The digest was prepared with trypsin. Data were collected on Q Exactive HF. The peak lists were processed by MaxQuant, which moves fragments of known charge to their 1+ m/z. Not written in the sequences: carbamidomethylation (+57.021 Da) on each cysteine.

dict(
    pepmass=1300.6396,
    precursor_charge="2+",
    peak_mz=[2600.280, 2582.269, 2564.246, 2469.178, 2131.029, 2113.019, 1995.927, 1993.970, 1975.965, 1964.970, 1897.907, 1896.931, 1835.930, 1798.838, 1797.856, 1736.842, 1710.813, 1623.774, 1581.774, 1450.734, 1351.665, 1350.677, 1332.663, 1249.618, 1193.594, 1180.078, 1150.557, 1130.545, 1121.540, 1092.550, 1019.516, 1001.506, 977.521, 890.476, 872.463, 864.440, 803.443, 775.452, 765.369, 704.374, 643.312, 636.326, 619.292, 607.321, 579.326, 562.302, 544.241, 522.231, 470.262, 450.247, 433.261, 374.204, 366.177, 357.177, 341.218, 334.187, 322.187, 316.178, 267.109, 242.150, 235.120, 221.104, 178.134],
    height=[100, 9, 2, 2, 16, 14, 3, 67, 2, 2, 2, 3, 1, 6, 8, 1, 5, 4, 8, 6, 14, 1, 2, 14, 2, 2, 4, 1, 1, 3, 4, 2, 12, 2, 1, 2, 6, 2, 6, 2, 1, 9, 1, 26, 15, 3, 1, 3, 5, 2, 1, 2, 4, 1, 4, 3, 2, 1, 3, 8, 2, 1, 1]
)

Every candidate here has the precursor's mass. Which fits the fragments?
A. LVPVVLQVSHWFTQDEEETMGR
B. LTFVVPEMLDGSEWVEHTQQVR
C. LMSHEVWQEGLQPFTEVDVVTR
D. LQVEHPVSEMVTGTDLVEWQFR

LQVEHPVSEMVTGTDLVEWQFR, candidate D.

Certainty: 99%
Annotation: 2600.280 precursor, 1993.970 y17, 607.321 b5, 2131.029 y18, 579.326 a5, 1249.618 b11, 1351.665 y11, 2113.019 y18-H2O, 977.521 y7, 636.326 y4, 1797.856 y15, 1581.774 y13, 242.150 b2, 1450.734 y12, 803.443 b7, 765.369 y5, 1710.813 y14, 470.262 b4, 1623.774 b15, 1150.557 b10, 366.177 int VEH, 341.218 b3, 1019.516 b9, 1896.931 y16, 1092.550 y8, 267.109 int EH, 334.187 int HPV, 450.247 y3, 1975.965 y17-H2O, 1180.078 y20++, 235.120 int HP, 864.440 y6, 704.374 b6, 775.452 a7, 1193.594 y9, 890.476 b8, 1332.663 b12-H2O, 2469.178 y21-H2O, 322.187 y2, 1001.506 b9-H2O, 1964.970 b18, 1835.930 b17, 1130.545 y19++, 1350.677 b12, 1121.540 y19-H2O++, 357.177 int QVE, 1736.842 b16, 872.463 b8-H2O, 643.312 int PVSEMV, 544.241 int PVSEM